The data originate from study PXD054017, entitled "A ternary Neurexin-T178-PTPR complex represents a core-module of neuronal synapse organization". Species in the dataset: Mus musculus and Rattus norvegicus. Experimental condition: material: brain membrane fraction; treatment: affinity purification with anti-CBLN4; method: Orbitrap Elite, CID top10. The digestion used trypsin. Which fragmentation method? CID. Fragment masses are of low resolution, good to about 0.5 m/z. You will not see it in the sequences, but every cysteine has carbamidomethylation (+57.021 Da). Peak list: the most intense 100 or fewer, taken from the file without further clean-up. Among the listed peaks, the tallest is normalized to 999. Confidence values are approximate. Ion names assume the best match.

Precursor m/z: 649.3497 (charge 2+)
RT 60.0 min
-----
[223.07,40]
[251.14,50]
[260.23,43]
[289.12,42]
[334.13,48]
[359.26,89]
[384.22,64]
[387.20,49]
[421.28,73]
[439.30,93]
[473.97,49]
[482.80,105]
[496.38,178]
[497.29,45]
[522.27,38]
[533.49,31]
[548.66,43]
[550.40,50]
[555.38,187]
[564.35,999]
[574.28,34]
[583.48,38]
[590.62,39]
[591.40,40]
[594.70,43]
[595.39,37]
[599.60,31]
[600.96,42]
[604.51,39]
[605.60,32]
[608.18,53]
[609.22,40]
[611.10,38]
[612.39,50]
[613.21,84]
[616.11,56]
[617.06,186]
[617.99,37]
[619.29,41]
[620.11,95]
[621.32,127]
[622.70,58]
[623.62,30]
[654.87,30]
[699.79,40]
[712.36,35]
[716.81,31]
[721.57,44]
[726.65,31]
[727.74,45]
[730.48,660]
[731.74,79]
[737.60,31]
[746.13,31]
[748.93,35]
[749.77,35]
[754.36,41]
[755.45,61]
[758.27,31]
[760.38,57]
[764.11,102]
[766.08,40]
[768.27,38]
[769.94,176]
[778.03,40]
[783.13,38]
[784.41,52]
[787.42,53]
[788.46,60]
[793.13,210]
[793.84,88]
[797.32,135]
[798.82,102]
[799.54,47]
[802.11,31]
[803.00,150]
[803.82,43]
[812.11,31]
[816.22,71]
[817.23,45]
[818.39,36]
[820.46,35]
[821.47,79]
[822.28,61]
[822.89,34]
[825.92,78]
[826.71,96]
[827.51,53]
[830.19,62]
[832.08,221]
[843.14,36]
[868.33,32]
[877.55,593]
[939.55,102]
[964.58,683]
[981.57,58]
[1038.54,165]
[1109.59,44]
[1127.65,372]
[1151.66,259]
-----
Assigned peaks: 260.23 (y2 +IK) | 359.26 (y3 +V) | 496.38 (y4 +H) | 730.48 (y6 +SF) | 877.55 (y7 +F) | 439.30 (y7++) | 964.58 (y8 +S) | 482.80 (y8++) | 1127.65 (y9 +Y) | 564.35 (y9++) | 334.13 (b3 +GIY) | 421.28 (b4 +S) | 939.55 (b8) | 1038.54 (b9 +V) | 1151.66 (b10 +I) | 1109.59 (y9-H2O) | 555.38 (y9-H2O++) | 550.40 (b5-H2O) | 784.41 (b7-H2O) | 497.29 (y4 M+1)
Hits:
1) GIYSFSFHVIK, firm
Modified residues: none
Molecular formula: C64H92N14O15
Calculated mass: 1296.6867 Da
Error: -1.4 ppm
Bonds covered: 8 of 10
Stretches of unproven order: G1-I2, S6-F7